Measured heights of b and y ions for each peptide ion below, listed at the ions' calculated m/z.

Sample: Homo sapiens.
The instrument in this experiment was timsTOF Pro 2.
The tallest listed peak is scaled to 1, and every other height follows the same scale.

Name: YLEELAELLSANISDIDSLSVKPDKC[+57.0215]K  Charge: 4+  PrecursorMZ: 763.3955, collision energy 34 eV
535.240,0.516 (b4+)
537.802,0.529 (y9++)
581.318,0.634 (y10++)
638.832,0.784 (y11++)
647.318,0.346 (y5+)
648.324,0.438 (b5+)
719.361,0.542 (b6+)
796.403,0.497 (y14++)
848.404,0.497 (b7+)
852.945,0.438 (y15++)
909.967,1.000 (y16++)
945.485,0.595 (y17++)
961.488,0.137 (b8+)
961.514,0.203 (y8+)
989.002,0.170 (y18++)
1045.544,1.000 (y19++)
1074.572,0.190 (b9+)
1074.598,0.464 (y9+)
1161.604,0.510 (b10+)
1161.630,0.379 (y10+)
1166.607,0.641 (y21++)
1202.628,0.739 (b22++)

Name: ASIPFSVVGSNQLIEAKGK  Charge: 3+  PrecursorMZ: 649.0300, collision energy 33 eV
332.229,0.103 (y3+)
369.213,0.164 (b4+)
403.266,0.108 (y4+)
443.771,0.051 (y8++)
516.282,0.183 (b5+)
532.309,0.146 (y5+)
544.309,0.220 (y10++)
572.820,0.215 (y11++)
603.314,0.134 (b6+)
622.354,0.327 (y12++)
645.393,0.333 (y6+)
671.888,0.126 (y13++)
702.382,0.098 (b7+)
715.404,0.083 (y14++)
758.477,0.157 (y7+)
788.938,0.323 (y15++)
837.465,1.000 (y16++)
886.536,0.071 (y8+)
894.007,0.161 (y17++)
937.523,0.140 (y18++)
1000.579,0.124 (y9+)
1087.611,0.094 (y10+)
1144.632,0.189 (y11+)
1187.605,0.134 (b12+)
1243.700,0.057 (y12+)
1342.769,0.028 (y13+)
1429.801,0.038 (y14+)

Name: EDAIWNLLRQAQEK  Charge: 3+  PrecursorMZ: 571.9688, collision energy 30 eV
245.077,0.335 (b2+)
276.155,0.625 (y2+)
404.214,0.517 (y3+)
436.751,0.123 (y7++)
475.251,0.266 (y4+)
493.293,0.453 (y8++)
550.315,0.655 (y9++)
643.354,1.000 (y10++)
699.896,0.719 (y11++)
735.415,0.315 (y12++)
759.411,0.502 (y6+)
792.928,0.153 (y13++)
872.495,0.483 (y7+)
985.579,0.123 (y8+)
1111.589,0.197 (b9+)

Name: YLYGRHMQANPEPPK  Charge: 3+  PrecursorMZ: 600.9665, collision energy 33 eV
244.166,0.415 (y2+)
277.155,0.577 (b2+)
341.218,0.812 (y3+)
525.253,1.000 (b8++)
560.771,0.183 (b9++)
567.314,0.480 (y5+)
617.793,0.393 (b10++)
653.341,0.280 (b5+)
681.357,0.563 (y6+)
730.841,0.493 (b12++)
752.394,0.314 (y7+)
762.872,0.424 (y13++)
790.399,0.148 (b6+)
880.452,0.192 (y8+)
921.440,0.140 (b7+)
1049.499,0.327 (b8+)
1120.536,0.201 (b9+)
1234.579,0.179 (b10+)

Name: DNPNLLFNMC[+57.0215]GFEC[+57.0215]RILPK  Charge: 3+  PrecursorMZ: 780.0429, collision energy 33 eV
230.077,0.550 (b2+)
244.166,0.139 (y2+)
357.250,0.623 (y3+)
441.173,0.596 (b4+)
554.257,0.947 (b5+)
640.318,0.603 (y10++)
667.341,0.722 (b6+)
705.838,0.735 (y11++)
762.860,1.000 (y12++)
814.409,0.609 (b7+)
836.394,0.377 (y13++)
892.936,0.980 (y14++)
928.452,0.470 (b8+)
949.478,0.689 (y15++)
1006.499,0.960 (y16++)
1055.026,0.669 (y17++)
1119.598,0.695 (y9+)

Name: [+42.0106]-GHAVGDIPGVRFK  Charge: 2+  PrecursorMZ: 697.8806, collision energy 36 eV
294.181,0.923 (y2+)
450.282,0.692 (y3+)
606.372,0.769 (y5+)
703.425,0.492 (y6+)
816.509,1.000 (y7+)
931.536,0.754 (y8+)
988.557,0.715 (y9+)
1087.626,0.608 (y10+)
1158.663,0.461 (y11+)

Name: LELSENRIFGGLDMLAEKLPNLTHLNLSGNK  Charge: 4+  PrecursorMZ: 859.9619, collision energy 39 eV
243.134,0.780 (b2+)
261.156,0.341 (y2+)
318.177,0.288 (y3+)
356.218,0.304 (b3+)
405.209,0.310 (y4+)
421.722,0.077 (b7++)
441.743,0.299 (y8++)
443.250,0.233 (b4+)
478.264,0.056 (b8++)
492.267,0.354 (y9++)
518.293,0.217 (y5+)
548.809,0.368 (y10++)
572.293,0.201 (b5+)
605.831,0.315 (y11++)
608.820,0.257 (b11++)
632.336,0.381 (y6+)
654.357,0.709 (y12++)
665.362,0.212 (b12++)
710.899,0.542 (y13++)
722.875,1.000 (b13++)
745.420,0.656 (y7+)
774.946,0.209 (y14++)
788.395,0.381 (b14++)
839.468,0.182 (y15++)
842.437,0.423 (b7+)
844.937,0.521 (b15++)
874.986,0.426 (y16++)
880.456,0.148 (b16++)
882.479,0.214 (y8+)
931.528,0.439 (y17++)
944.977,0.198 (b17++)
955.521,0.283 (b8+)
983.527,0.148 (y9+)
997.049,0.500 (y18++)
1009.025,0.378 (b18++)
1054.562,0.410 (y19++)
1065.567,0.648 (b19++)
1096.611,0.172 (y10+)
1102.589,0.257 (b9+)
1111.104,0.225 (y20++)
1114.093,0.267 (b20++)
1139.615,0.140 (y21++)
1159.611,0.241 (b10+)
1168.126,0.143 (y22++)
1171.115,0.310 (b21++)
1210.654,0.172 (y11+)
1216.632,0.093 (b11+)
1227.657,0.222 (b22++)
1241.660,0.249 (y23++)
1278.181,0.063 (b23++)
1307.707,0.368 (y12+)
1329.716,0.143 (b12+)
1420.791,0.111 (y13+)
1444.743,0.175 (b13+)
1575.784,0.119 (b14+)
1597.853,0.175 (y29++)
1688.868,0.175 (b15+)

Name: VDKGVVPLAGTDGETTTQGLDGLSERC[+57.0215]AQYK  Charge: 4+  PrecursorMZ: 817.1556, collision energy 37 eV
348.208,0.484 (b7++)
400.219,0.415 (b4+)
404.750,0.491 (b8++)
440.269,0.302 (b9++)
468.779,0.796 (b10++)
499.287,0.316 (b5+)
521.243,0.280 (y8++)
598.356,0.469 (b6+)
606.296,0.451 (y10++)
663.809,0.334 (y11++)
669.849,0.375 (b14++)
695.409,0.364 (b7+)
720.372,0.342 (b15++)
748.862,0.742 (y13++)
808.493,0.182 (b8+)
812.891,0.618 (y14++)
863.415,0.247 (y15++)
879.530,0.327 (b9+)
885.449,0.185 (b18++)
913.939,0.389 (y16++)
913.960,0.636 (b19++)
936.551,0.593 (b10+)
964.463,0.600 (y17++)
1028.984,0.349 (y18++)
1037.599,0.269 (b11+)
1041.478,0.294 (y8+)
1057.495,0.244 (y19++)
1115.008,1.000 (y20++)
1152.626,0.200 (b12+)
1154.562,0.131 (y9+)
1165.532,0.229 (y21++)
1194.043,0.393 (y22++)
1209.647,0.036 (b13+)
1211.584,0.280 (y10+)
1229.561,0.553 (y23++)
1286.103,0.284 (y24++)
1326.611,0.033 (y11+)
1334.630,0.294 (y25++)
1439.695,0.175 (y12+)
1439.738,0.196 (b15+)

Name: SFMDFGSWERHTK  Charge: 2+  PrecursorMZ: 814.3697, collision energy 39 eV
385.219,1.000 (y3+)
541.320,0.740 (y4+)
670.363,0.137 (y5+)
685.265,0.630 (b6+)
772.297,0.794 (b7+)
943.474,0.479 (y7+)
1000.496,0.205 (y8+)
1087.419,0.288 (b9+)
1147.564,0.240 (y9+)
1243.520,0.390 (b10+)
1262.591,0.062 (y10+)